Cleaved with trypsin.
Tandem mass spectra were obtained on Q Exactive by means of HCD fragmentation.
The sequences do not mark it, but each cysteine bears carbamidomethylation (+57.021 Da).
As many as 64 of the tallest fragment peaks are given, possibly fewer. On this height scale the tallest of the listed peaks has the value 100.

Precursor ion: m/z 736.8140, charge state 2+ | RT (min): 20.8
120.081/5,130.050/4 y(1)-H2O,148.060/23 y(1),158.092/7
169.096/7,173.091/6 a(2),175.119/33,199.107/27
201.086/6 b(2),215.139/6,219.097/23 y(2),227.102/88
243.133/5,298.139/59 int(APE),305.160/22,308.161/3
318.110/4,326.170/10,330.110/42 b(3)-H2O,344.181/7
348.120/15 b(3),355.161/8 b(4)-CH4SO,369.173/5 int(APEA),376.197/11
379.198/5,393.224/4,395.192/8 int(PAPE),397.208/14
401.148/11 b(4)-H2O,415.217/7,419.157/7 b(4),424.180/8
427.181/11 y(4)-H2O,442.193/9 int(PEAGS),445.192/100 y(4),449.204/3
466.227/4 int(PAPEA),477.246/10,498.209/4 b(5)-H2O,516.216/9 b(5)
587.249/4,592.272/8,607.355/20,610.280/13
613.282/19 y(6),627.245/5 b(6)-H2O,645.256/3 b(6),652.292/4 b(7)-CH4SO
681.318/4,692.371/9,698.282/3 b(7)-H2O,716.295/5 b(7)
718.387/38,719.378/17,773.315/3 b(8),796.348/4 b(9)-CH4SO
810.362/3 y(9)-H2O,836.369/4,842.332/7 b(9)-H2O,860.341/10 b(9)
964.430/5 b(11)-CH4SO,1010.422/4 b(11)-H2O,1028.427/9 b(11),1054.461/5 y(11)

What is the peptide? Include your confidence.
  EAM[Oxidation]APEAGSPAPEAE | 0.99

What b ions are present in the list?
b2, b3, b4, b5, b6, b7, b8, b9 and b11.

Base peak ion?
m/z 445.192 is identified as y(4), representing the last 4 residues (PEAE), charge 1+.